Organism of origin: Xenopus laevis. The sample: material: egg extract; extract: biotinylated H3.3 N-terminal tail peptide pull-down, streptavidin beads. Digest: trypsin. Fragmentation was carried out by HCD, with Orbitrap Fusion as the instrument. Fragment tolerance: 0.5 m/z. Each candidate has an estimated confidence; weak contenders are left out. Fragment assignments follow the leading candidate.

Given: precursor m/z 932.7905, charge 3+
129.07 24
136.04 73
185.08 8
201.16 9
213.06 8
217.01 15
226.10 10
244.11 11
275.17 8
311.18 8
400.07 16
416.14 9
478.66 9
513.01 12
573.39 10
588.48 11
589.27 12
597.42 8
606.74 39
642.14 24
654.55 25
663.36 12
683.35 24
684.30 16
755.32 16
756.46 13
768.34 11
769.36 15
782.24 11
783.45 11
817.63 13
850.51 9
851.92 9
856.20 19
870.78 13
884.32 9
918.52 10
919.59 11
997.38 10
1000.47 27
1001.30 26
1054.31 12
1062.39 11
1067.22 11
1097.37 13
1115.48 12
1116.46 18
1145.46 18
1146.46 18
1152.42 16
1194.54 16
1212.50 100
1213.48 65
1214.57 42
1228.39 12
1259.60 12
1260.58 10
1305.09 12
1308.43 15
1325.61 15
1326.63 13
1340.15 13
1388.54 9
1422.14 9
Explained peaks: 400.07: y4; 642.14: y6; 755.32: y7; 1000.47: y10; 1115.48: y11; 1212.50: y12; 606.74: y12++; 1325.61: y13; 663.36: y13++; 1054.31: y19++; 1145.46: b10; 573.39: b10++; 1308.43: b11; 1194.54: y12-H2O; 918.52: b16-H2O++; 217.01: a2; 136.04: imm(Y); 1213.48: y12 M+1; 1326.63: y13 M+1
Proposed peptide: DETLETEKAQYYLPDGSTIEIGPAR
Match probability: 0.98
Mods: none | Molecular formula: C122H190N30O45 | Backbone bonds with an ion: 10 of 24 | Observed mass: 2795.350 Da | Order not fixed by the main ion series: D1-T6, E7-Q10, G16-T18, E20-I21, G22-R25